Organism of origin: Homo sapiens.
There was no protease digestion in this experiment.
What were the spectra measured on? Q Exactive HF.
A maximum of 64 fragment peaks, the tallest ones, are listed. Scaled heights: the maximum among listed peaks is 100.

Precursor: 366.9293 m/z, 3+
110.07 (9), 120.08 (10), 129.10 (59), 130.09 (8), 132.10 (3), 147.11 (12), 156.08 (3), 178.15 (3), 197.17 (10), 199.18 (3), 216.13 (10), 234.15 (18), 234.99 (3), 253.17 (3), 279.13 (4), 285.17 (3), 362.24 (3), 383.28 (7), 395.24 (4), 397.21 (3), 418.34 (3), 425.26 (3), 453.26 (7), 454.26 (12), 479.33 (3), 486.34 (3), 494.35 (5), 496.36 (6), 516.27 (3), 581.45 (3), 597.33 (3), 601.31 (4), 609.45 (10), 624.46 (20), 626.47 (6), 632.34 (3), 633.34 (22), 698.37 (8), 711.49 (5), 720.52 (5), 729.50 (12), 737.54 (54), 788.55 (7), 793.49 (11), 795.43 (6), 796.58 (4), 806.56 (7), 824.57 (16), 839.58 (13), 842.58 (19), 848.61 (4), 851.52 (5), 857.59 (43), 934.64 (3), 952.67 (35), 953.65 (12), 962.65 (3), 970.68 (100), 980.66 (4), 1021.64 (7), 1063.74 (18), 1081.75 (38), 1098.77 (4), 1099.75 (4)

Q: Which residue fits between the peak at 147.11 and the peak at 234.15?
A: It works out to 87.04, which fits serine (S) (residue mass 87.03).

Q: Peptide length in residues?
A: 9 residues in total.

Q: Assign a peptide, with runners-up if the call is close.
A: {"KILRILKSK": "99%"}

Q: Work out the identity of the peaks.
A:
970.68 y8
129.10 y1-H2O
737.54 b6
857.59 y7
952.67 b8
624.46 b5
234.15 y2
839.58 y7-H2O
953.65 y8-NH3
147.11 y1
216.13 y2-H2O
130.09 y1-NH3
383.28 internal-ILR
496.36 internal-ILRI
720.52 b6-NH3
494.35 b4-NH3
1098.77 precursor
848.61 b7-NH3
362.24 y3